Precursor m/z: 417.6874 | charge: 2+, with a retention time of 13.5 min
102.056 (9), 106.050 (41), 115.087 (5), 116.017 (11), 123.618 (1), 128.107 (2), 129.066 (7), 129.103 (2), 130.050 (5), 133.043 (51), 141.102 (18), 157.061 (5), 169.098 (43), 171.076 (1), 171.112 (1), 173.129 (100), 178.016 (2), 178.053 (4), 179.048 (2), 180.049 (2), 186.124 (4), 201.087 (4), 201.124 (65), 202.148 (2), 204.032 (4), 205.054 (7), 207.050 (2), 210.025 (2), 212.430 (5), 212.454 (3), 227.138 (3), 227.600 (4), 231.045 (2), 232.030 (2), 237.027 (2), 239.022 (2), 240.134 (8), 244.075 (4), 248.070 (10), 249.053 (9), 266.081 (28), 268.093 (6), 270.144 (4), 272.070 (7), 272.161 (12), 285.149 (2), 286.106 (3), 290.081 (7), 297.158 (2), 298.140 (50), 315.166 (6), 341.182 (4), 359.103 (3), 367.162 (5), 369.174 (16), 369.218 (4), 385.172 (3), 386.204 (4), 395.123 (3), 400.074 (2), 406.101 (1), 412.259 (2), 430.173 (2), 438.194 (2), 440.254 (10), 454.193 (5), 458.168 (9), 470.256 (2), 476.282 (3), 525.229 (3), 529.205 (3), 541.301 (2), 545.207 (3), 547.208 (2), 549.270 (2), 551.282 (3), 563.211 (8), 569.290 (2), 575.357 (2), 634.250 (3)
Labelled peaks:
  106.050 y1
  266.081 y2
  395.123 y3
  563.211 y5
  634.250 y6
  201.124 b2
  272.161 b3
  369.218 b4
  440.254 b5
  569.290 b6
  248.070 y2-H2O
  545.207 y5-H2O
  551.282 b6-H2O
  173.129 a2
  541.301 a6
  141.102 int(AP-CO)
  169.098 int(AP)
  201.087 int(AE)
  240.134 int(APA)
  272.070 int(EC(+57.02)-H2O)
  290.081 int(EC(+57.02))
  298.140 int(PAE)
  458.168 int(PAEC(+57.02))
  102.056 imm(E)
  133.043 imm(C(cam))
Candidate: SLAPAEC(+57.02)S
Certainty: 45%
Alternatives: TVAPAEC(+57.02)S 20%; anything else 35%

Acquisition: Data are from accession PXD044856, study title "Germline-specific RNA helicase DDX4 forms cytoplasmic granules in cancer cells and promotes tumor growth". Source organism: Homo sapiens. The sample: treatment: anti-DDX4 immunoprecipitation; extract: immunoprecipitate. Digestion was done with trypsin. Mass spectrometer LTQ Orbitrap Elite, fragmentation HCD.